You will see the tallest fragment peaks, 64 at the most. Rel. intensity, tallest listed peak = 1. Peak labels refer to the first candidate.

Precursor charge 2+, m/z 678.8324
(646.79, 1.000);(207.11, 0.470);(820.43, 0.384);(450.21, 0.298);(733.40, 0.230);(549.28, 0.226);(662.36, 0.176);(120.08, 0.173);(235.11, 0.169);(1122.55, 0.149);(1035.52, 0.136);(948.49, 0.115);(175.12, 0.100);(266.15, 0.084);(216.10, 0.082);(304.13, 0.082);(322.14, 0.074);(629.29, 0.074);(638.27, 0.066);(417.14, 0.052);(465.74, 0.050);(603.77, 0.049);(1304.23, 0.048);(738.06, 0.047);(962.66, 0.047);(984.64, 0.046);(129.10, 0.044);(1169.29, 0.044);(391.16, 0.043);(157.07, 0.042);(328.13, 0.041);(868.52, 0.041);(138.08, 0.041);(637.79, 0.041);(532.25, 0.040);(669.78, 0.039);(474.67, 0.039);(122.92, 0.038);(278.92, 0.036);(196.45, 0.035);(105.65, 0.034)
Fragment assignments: 450.21 [y4], 549.28 [y5 +V], 662.36 [y6 +I], 733.40 [y7 +A], 820.43 [y8 +S], 948.49 [y9 +Q], 1035.52 [y10 +S], 1122.55 [y11 +S], 235.11 [b2 +SF], 322.14 [b3 +S], 532.25 [y5-NH3], 465.74 [y9-H2O^2], 304.13 [b3-H2O], 391.16 [b4-H2O], 207.11 [a2], 216.10 [int(SQ)], 120.08 [imm(F)]
Proposed sequence: SFSSQSAIVGSRM
Conf.: high
Mass error: -0.1 ppm
Matched intensity: 58%
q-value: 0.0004
Protein match: Keratin 5 (LOC115584555, A0A671UA90)
Taxon: Sparus aurata
Neutral mass: 1355.650 Da
Peptide ends: one end was not made by the enzyme
Order taken from the database: S1-F2, G10-M13

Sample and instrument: The sample originates from Sparus aurata. Sample details: material: skin mucus; treatment: hypoxia. Digestion: trypsin. Run on Q Exactive.